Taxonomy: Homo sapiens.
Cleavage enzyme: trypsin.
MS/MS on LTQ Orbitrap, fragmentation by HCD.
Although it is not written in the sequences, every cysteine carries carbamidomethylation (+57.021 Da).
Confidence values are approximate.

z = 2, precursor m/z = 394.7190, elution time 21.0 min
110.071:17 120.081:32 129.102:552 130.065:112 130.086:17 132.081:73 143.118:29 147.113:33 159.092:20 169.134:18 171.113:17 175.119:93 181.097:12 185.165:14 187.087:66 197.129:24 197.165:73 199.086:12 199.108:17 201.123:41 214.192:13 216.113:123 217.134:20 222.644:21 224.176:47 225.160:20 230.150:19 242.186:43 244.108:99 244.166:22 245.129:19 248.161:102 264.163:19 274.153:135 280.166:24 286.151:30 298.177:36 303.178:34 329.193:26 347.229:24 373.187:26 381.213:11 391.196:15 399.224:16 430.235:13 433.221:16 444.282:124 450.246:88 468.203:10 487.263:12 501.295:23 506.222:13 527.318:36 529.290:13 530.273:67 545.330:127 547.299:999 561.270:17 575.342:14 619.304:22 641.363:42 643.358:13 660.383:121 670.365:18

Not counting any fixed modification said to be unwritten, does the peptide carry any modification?
No, there is none to report.

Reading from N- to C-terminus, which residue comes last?
Lysine, K.

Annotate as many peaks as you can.
y1 +K 147.11, y2 +P 244.17, y4 +IS 444.28, y4^2 222.64, y5 +T 545.33, b2 +WG 244.11, y1-H2O 129.10, y1-NH3 130.09, y5-H2O 527.32, y5-H2O^2 264.16, a2 216.11, Imm-W 159.09

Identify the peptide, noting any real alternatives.
WGTISPK
P(correct): 0.85

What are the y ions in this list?
y1, y2, y4 and y5.

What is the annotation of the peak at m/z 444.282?
mz=444.282; ion=y4; description=the last 4 residues (ISPK), charge 1+

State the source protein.
Disco-interacting protein 2 homolog C (DIP2C, Q9Y2E4), residues 327 to 333.

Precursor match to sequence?
Theoretical m/z = 394.7187, thus error = +0.8 ppm.